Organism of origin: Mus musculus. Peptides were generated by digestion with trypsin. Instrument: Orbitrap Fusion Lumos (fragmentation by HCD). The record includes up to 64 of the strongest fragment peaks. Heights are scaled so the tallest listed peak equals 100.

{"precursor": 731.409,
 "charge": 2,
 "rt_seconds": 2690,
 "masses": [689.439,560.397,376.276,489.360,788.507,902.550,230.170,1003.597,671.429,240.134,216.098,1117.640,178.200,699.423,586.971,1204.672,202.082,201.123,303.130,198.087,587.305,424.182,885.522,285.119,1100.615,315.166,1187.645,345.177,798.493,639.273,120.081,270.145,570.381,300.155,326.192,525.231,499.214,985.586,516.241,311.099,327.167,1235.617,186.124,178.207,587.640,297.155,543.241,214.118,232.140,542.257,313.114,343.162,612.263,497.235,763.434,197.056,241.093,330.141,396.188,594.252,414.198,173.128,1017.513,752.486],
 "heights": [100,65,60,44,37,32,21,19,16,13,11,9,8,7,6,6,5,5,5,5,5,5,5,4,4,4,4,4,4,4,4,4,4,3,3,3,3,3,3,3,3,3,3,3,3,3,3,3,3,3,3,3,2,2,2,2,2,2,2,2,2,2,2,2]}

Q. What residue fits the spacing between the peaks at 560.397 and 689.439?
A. The distance between the peaks is 129.042, which fits the residue mass of glutamate (E), 129.043.

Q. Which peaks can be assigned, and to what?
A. 173.128 [int. SL-CO]; 186.124 [int. NV-CO]; 198.087 [int. NT-H2O]; 201.123 [int. SL]; 202.082 [int. SN]; 214.118 [int. NV]; 216.098 [int. NT]; 230.170 [cleaved tag]; 240.134 [b(3)-H2O+]; 285.119 [int. SNT-H2O]; 297.155 [int. LSN-H2O]; 300.155 [int. VEA]; 303.130 [int. SNT]; 315.166 [int. LSN]; 327.167 [b(4)-H2O+]; 330.141 [int. NTN]; 343.162 [int. NVE]; 345.177 [b(4)+]; 376.276 [y(1)+]; 414.198 [int. NVEA]; 489.360 [y(2)+]; 542.257 [b(6)-H2O+]; 543.241 [b(6)-NH3+]; 560.397 [y(3)+]; 671.429 [y(4)-H2O+]; 689.439 [y(4)+]; 788.507 [y(5)+]; 885.522 [y(6)-NH3+]; 902.550 [y(6)+]; 985.586 [y(7)-H2O+]; 1003.597 [y(7)+]; 1100.615 [y(8)-NH3+]; 1117.640 [y(8)+]; 1187.645 [y(9)-NH3+]; 1204.672 [y(9)+]

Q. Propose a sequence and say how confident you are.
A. GSLSNTNVEALK[+229.1629] - 0.99

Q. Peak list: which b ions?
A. b4.

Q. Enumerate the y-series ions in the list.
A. y1, y2, y3, y4, y5, y6, y7, y8 and y9.